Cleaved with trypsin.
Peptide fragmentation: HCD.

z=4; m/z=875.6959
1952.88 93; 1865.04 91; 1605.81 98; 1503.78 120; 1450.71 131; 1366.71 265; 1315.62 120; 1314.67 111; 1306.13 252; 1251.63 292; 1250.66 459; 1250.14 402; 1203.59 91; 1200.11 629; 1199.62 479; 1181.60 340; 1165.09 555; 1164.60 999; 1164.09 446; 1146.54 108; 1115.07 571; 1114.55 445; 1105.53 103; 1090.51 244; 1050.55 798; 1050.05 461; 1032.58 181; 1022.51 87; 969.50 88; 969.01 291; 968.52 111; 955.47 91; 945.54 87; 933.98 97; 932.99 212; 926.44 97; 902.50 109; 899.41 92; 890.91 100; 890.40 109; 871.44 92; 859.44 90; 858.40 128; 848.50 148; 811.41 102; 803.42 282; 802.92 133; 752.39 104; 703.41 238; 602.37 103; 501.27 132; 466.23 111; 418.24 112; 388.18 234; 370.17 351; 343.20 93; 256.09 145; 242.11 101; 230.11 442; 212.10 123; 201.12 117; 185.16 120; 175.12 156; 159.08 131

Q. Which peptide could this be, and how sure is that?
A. SATQLVDSAQTAVEYAFLTHK(+57.02)MSDVFALSVGR
Posterior probability: 0.90

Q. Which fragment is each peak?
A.
- y10, 1050.55
- y21++, 1199.62
- y18++, 1050.05
- y20++, 1164.09
- y19++, 1114.55
- internal TQ, 230.11
- y22++, 1250.14
- b4-H2O, 370.17
- y11, 1181.60
- y12, 1366.71
- b4, 388.18
- y16++, 932.99
- y1, 175.12
- y8, 848.50
- y14++, 802.92
- b5, 501.27
- b2, 159.08
- y26++, 1450.71
- internal TQ-H2O, 212.10
- y13, 1503.78
- internal LS, 201.12
- y4, 418.24
- y17++, 968.52
- y13++, 752.39
- y6, 602.37
- b3-H2O, 242.11
- internal TQL, 343.20
- parent-NH3++++, 871.44
- y15++, 859.44

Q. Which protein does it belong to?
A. Porin (Bd0459, Q6MQK7, Bdellovibrio bacteriovorus), residues 75 to 106.

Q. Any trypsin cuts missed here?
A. No, none.